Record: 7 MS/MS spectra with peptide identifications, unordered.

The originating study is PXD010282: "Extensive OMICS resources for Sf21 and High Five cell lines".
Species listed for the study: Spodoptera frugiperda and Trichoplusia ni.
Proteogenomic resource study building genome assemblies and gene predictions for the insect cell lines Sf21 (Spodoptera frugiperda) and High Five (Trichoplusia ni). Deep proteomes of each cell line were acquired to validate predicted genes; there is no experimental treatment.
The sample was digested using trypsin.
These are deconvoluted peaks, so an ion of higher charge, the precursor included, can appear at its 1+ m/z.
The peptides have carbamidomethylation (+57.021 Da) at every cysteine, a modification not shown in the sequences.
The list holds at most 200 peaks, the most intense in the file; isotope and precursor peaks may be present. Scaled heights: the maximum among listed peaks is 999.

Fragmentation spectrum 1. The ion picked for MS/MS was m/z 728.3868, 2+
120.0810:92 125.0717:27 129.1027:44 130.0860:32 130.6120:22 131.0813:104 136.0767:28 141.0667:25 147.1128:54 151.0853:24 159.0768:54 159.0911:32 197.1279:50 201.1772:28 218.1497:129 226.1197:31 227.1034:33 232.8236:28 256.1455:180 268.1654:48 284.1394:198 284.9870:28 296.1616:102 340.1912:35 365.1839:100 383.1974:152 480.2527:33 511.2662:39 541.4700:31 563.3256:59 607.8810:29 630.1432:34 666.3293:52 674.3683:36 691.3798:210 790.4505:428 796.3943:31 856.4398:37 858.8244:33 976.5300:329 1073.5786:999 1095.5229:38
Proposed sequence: [-17.0265]-QLASPWVQTMIAK, very high, 99%
Assignments: 129.1027 y(1)-H2O; 130.0860 y(1)-NH3; 131.0813 int AS-CO; 141.0667 int AS-H2O; 147.1128 y(1); 159.0768 int AS; 159.0911 imm W; 197.1279 a(2); 218.1497 y(2); 256.1455 int PW-CO; 268.1654 a(3); 284.1394 int PW; 296.1616 b(3); 365.1839 b(4)-H2O; 383.1974 b(4); 480.2527 b(5); 511.2662 int PWVQ; 563.3256 y(5); 666.3293 b(6); 674.3683 y(6)-NH3; 691.3798 y(6); 790.4505 y(7); 976.5300 y(8); 1073.5786 y(9)

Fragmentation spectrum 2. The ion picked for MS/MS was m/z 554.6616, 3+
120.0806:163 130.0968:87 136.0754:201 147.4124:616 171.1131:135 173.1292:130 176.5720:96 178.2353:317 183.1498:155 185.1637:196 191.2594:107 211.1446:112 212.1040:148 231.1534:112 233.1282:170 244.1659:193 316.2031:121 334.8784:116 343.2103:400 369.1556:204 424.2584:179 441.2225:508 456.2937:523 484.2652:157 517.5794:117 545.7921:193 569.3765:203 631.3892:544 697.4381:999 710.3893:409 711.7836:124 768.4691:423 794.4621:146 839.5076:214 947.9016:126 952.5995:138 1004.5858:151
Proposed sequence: VASAAPGGVLAAGALLAPR, high, 90%
Assignments: 171.1131 b(2); 212.1040 int PGG; 343.2103 y(3); 424.2584 int PGGVL; 456.2937 y(4); 569.3765 y(5); 697.4381 y(7); 710.3893 b(9); 768.4691 y(8); 839.5076 y(9); 952.5995 y(10)

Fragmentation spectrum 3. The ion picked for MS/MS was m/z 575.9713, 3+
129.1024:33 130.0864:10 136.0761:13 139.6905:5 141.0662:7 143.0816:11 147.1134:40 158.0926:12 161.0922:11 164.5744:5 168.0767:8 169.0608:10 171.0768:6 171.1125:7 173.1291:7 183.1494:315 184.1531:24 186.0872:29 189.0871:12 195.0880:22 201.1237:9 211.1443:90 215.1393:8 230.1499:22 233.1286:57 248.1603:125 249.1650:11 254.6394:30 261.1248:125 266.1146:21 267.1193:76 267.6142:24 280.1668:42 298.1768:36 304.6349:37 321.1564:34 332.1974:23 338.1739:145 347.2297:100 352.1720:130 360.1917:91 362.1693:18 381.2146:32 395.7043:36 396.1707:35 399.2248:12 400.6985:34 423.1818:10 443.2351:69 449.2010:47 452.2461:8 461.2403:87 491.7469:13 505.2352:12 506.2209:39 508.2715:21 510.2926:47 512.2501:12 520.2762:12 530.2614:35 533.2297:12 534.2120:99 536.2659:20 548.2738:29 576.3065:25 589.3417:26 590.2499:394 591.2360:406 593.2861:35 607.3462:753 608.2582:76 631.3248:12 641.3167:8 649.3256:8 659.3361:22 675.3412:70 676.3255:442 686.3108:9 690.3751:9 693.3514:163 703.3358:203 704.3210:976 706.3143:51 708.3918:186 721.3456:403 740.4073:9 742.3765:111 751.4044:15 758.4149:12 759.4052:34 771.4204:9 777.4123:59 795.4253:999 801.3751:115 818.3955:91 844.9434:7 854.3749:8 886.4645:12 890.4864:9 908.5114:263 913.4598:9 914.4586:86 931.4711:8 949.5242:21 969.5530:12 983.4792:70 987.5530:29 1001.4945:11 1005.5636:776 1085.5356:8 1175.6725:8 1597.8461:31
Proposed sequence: QGPMHGLPISTPYVTK, very high, 99%
Assignments: 129.1024 y(1)-H2O; 130.0864 y(1)-NH3; 136.0761 imm Y; 147.1134 y(1); 158.0926 a(2); 161.0922 int ST-CO; 168.0767 b(2)-H2O; 169.0608 b(2)-NH3; 171.0768 int ST-H2O; 171.1125 int GL; 173.1291 int IS-CO; 183.1494 int LP-CO; 184.1531 int LP-CO isotope; 186.0872 b(2); 189.0871 int ST; 195.0880 int HG; 201.1237 int IS; 211.1443 int LP; 230.1499 y(2)-H2O; 233.1286 int PY-CO; 248.1603 y(2); 249.1650 y(2) isotope; 261.1248 int PY; 266.1146 b(3)-NH3; 267.1193 b(5)-H2O 2+; 267.6142 b(5)-NH3 2+; 280.1668 int PIS-H2O; 298.1768 int PIS; 304.6349 b(6) 2+; 347.2297 y(3); 352.1720 b(7)-H2O 2+; 360.1917 int PYV; 362.1693 int TPY; 396.1707 b(4)-H2O; 399.2248 int PIST; 400.6985 b(8)-H2O 2+; 423.1818 int GPMH; 449.2010 int STPY; 461.2403 int TPYV; 510.2926 y(4); 533.2297 b(5)-H2O; 534.2120 b(5)-NH3; 536.2659 int PMHGL; 589.3417 y(5)-H2O; 590.2499 b(6)-H2O; 591.2360 b(6)-NH3; 607.3462 y(5); 608.2582 b(6); 659.3361 int PISTPY; 690.3751 y(6)-H2O; 693.3514 a(7); 703.3358 b(7)-H2O; 704.3210 b(7)-NH3; 708.3918 y(6); 721.3456 b(7); 777.4123 y(7)-H2O; 795.4253 y(7); 801.3751 b(8)-NH3; 818.3955 b(8); 908.5114 y(8); 914.4586 b(9)-NH3; 987.5530 y(9)-H2O; 1001.4945 b(10)-NH3; 1005.5636 y(9); 1175.6725 y(11); 1597.8461 y(15)

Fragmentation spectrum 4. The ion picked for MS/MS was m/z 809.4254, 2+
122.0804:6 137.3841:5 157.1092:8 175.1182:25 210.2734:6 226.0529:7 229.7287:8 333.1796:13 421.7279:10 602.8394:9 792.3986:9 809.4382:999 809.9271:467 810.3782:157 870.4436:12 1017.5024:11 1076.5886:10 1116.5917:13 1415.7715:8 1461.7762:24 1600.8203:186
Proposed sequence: RQQENTLFVQAQR, high, 90%
Assignments: 157.1092 y(1)-H2O; 175.1182 y(1); 870.4436 b(7); 1017.5024 b(8); 1076.5886 y(9); 1116.5917 b(9)

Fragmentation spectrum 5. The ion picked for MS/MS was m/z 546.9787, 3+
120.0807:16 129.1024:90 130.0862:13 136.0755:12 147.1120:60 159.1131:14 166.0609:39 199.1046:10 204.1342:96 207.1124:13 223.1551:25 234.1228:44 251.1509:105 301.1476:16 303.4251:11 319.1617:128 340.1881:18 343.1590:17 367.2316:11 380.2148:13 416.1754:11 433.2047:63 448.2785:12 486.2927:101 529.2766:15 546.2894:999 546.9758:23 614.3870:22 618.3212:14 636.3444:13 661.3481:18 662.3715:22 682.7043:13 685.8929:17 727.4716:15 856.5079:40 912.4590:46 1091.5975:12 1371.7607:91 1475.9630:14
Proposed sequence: LHQGLSFELKPIEK, very high, 99%
Assignments: 120.0807 imm F; 129.1024 y(1)-H2O; 130.0862 y(1)-NH3; 147.1120 y(1); 223.1551 a(2); 251.1509 b(2); 340.1881 int PIE; 486.2927 y(4); 546.9758 parent 3+; 614.3870 y(5); 636.3444 b(6); 685.8929 y(12)-H2O 2+; 727.4716 y(6); 856.5079 y(7); 912.4590 b(8); 1371.7607 y(12)-NH3

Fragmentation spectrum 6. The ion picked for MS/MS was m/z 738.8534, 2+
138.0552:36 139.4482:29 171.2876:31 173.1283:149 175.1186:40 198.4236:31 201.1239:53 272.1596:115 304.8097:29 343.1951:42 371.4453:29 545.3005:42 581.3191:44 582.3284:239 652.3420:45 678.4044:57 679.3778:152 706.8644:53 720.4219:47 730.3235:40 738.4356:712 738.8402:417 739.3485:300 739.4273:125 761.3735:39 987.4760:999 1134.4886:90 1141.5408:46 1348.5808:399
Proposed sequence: SIAAM[+15.9949]PESEELQR, very high, 99%
Assignments: 173.1283 a(2); 175.1186 y(1); 201.1239 b(2); 272.1596 b(3); 343.1951 b(4); 545.3005 y(4); 761.3735 y(6); 987.4760 y(8); 1134.4886 y(9); 1141.5408 y(10)-CH4SO

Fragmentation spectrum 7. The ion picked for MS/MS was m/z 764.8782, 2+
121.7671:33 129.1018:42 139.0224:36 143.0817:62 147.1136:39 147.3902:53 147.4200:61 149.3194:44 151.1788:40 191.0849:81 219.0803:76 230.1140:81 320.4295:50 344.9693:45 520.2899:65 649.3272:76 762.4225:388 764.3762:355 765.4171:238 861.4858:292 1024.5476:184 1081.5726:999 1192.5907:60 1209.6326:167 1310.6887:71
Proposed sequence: SMTQGYVLEMLTR, very high, 99%
Assignments: 191.0849 a(2); 219.0803 b(2); 230.1140 int TQ; 520.2899 y(4); 649.3272 y(5); 762.4225 y(6); 861.4858 y(7); 1024.5476 y(8); 1081.5726 y(9); 1192.5907 y(10)-NH3; 1209.6326 y(10); 1310.6887 y(11)